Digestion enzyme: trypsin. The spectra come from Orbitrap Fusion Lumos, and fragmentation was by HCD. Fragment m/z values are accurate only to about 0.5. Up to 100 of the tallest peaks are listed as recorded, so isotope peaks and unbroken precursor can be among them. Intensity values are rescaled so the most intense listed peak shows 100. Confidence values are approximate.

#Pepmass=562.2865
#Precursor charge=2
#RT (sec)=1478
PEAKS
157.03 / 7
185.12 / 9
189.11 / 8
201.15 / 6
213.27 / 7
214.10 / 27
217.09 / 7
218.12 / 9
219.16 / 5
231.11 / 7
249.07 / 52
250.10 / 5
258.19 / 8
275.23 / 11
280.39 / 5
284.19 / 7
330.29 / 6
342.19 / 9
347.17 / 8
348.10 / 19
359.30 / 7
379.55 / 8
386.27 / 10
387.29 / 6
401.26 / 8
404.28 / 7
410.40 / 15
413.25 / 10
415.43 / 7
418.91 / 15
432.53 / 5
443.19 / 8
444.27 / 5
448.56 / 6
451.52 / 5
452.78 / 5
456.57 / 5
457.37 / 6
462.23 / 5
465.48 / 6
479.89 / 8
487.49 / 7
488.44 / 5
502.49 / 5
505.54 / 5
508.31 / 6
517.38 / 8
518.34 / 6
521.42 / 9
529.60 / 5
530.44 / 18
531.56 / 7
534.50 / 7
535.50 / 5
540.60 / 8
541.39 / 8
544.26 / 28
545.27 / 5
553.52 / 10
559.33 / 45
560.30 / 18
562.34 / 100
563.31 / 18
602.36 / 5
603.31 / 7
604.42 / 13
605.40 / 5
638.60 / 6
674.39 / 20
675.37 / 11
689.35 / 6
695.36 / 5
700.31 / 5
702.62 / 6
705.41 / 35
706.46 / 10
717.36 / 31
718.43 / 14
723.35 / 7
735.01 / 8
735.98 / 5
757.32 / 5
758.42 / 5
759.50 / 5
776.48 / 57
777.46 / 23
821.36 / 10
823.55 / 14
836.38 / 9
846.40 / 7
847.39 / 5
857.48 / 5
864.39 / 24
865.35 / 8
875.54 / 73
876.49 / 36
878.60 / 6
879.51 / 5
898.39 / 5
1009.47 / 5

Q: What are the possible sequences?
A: TM(+15.99)VATSIEQK (confidence 99%)

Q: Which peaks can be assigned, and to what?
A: 231.11: b2-H2O, 249.07: b2, 258.19: y2-NH3, 275.23: y2, 330.29: b3-H2O, 348.10: b3, 386.27: y3-H2O, 401.26: b4-H2O, 404.28: y3, 517.38: y4, 553.52: precursor-H2O++, 604.42: y5, 605.40: y5 M+1, 705.41: y6, 706.46: y6 M+1, 759.50: y7-NH3, 776.48: y7, 777.46: y7 M+1, 857.48: y8-H2O, 875.54: y8, 876.49: y8 M+1

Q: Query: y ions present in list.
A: y2, y3, y4, y5, y6, y7 and y8.

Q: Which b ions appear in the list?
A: b2 and b3.

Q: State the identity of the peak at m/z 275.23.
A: The ion y2 gives the peak at m/z 275.23; it corresponds to the last 2 residues (QK), charge 1+.

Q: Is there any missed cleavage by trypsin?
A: None were missed.